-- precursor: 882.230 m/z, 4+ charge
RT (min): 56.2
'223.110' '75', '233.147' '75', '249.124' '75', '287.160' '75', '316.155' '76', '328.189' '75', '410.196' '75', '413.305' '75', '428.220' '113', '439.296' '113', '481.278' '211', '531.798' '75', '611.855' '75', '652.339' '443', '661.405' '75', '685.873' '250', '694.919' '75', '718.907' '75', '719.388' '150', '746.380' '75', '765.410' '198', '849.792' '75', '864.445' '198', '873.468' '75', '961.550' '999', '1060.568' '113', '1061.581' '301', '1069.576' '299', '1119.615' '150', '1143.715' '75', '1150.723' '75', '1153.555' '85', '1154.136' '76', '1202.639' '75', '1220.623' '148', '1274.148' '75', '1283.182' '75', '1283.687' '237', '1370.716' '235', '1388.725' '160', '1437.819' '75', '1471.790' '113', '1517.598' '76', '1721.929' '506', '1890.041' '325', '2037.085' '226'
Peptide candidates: {"KKRPIHLSFDVDGLDPAFTPATGTPVLGGLSYR": "high, 90%"}
PTMs: none; Bond coverage: 12 of 32; Species: Mus musculus; Neutral mass: 3524.891 Da
What each peak is: 249.124 int(FT) | 413.305 b3 | 481.278 y9^2+ | 531.798 y10^2+ | 611.855 b10^2+ | 652.339 y6 | 685.873 y14-H2O^2+ | 718.907 b12^2+ | 765.410 y7 | 961.550 y9 | 1060.568 b19-H2O^2+ | 1069.576 b19^2+ | 1119.615 y11 | 1202.639 y12-H2O | 1274.148 b24-H2O^2+ | 1283.182 b24^2+ | 1370.716 y14-H2O | 1471.790 y15-H2O | 1721.929 b15 | 1890.041 b17 | 2037.085 b18

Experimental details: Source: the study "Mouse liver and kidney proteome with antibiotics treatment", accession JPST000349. Organism: Mus musculus. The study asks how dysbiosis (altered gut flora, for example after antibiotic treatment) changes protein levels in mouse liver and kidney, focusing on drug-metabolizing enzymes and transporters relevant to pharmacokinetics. Recorded for this sample: material: liver. The protein sample was treated with trypsin for digestion. Run on TripleTOF 5600.